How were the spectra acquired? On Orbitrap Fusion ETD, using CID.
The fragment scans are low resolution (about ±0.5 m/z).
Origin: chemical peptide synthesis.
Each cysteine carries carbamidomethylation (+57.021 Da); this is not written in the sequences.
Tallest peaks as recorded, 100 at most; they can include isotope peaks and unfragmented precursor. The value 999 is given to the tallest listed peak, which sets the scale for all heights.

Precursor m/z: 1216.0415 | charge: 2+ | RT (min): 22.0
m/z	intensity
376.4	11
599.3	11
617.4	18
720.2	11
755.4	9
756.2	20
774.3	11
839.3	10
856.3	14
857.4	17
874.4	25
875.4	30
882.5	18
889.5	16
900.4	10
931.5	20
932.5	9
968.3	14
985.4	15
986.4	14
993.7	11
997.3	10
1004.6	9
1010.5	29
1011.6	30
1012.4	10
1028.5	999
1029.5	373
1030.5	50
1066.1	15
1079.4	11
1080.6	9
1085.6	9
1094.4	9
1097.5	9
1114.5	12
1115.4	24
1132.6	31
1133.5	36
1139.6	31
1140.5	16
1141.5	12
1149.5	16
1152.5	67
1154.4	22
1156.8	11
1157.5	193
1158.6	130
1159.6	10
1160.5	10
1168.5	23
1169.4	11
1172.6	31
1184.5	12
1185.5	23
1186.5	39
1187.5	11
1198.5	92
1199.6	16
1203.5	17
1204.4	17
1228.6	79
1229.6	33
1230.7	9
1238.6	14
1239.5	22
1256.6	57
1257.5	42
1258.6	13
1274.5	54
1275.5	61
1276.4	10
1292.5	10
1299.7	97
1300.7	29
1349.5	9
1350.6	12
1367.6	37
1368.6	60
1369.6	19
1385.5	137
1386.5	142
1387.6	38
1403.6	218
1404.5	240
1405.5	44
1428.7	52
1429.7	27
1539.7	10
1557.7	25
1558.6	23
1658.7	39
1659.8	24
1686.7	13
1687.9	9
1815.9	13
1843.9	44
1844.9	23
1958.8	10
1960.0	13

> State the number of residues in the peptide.
A total of 23 residues.

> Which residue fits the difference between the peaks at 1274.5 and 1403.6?
Measured gap 129.1 versus residue mass 129.0: a match to glutamate (E).

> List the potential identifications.
DGQTADGQTEEAAEPGEQLQTQK
Posterior probability: 99%
Other possibilities: -

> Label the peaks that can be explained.
y8 at 931.5 | y9 at 1028.5 | y10 at 1157.5 | y11 at 1228.6 | y12 at 1299.7 | y13 at 1428.7 | y15 at 1658.7 | y17 at 1843.9 | b11 at 1132.6 | b13 at 1274.5 | b14 at 1403.6 | y9-H2O at 1010.5 | y9-NH3 at 1011.6 | y10-H2O at 1139.6 | b11-NH3 at 1115.4 | b12-H2O at 1185.5 | b12-NH3 at 1186.5 | b13-H2O at 1256.6 | b14-H2O at 1385.5 | b14-NH3 at 1386.5 | y8 13C at 932.5 | y9-NH3 13C at 1012.4 | y9 13C at 1029.5 | b12-NH3 13C at 1187.5 | y11 13C at 1229.6 | y12 13C at 1300.7 | b14-NH3 13C at 1387.6 | b14 13C at 1404.5 | y13 13C at 1429.7 | y15 13C at 1659.8 | y17 13C at 1844.9

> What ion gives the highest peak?
At m/z 1028.5: y9, corresponding to the last 9 residues (PGEQLQTQK), charge 1+.